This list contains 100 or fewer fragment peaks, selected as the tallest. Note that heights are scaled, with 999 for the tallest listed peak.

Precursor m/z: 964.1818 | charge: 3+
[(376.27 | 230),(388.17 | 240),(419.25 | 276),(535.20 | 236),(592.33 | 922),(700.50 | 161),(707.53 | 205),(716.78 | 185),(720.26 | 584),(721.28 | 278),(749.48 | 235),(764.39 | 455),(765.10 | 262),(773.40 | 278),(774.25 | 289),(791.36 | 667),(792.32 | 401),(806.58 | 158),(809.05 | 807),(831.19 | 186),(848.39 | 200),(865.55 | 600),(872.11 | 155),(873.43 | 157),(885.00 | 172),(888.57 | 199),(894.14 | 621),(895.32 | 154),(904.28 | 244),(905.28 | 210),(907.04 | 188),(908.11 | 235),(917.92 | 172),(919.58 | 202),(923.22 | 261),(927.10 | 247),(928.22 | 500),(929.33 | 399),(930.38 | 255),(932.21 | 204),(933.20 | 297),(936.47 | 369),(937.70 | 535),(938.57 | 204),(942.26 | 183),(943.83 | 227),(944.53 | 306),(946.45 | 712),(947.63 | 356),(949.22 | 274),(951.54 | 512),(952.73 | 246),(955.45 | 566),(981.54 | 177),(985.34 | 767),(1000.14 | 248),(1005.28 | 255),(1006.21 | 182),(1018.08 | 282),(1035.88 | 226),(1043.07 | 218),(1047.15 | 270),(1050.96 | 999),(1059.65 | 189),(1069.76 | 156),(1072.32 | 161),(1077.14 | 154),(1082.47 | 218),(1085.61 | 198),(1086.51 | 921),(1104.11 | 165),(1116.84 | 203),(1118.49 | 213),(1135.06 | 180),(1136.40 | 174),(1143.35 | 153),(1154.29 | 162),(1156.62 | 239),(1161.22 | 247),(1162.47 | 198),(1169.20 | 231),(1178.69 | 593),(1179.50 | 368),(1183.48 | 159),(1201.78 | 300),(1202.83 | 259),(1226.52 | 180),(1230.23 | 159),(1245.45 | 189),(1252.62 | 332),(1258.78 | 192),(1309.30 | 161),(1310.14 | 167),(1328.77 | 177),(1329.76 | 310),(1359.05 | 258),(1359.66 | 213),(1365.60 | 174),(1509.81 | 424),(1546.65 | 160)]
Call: (+229.16)-NGSGLDWATAETLALGSLLAQGFNVR (prob. 99%)
Mods: a TMT 6/10/11-plex tag on the N-terminus | Elemental formula: C125[13C]4H205N34[15N]O40 | Calculated mass: 2889.5188 Da | Matched intensity: 33% | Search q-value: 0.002 | Source protein: 2-oxoadipate dehydrogenase complex component E1 (Dhtkd1, A2ATU0) | Residues: 566-591 | Order taken from the database: N1-D6, W7-A14, V25-R26
Annotated peaks:
388.17: y3
535.20: y4
592.33: y5
720.26: y6
721.28: y6 13C
764.39: b13-H2O++
791.36: y7
792.32: y7 13C
809.05: b14++
865.55: b15++
894.14: b16++
904.28: y8
937.70: b17++
1050.96: b19++
1059.65: y20++
1086.51: b20++
1178.69: b22++
1252.62: b23++
1309.30: b24++

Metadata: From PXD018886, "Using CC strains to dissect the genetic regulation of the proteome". The sample analysed here came from Mus musculus. Conditions of this sample: material: liver; strain: Collaborative Cross inbred strains (mixed); mixed: 10 Collaborative Cross mice of both sexes plus pooled reference channel. The proteins underwent trypsin digestion. Recorded with CID fragmentation (instrument: Orbitrap Fusion Lumos). Fragments were measured at unit resolution, so match them within 0.5 m/z.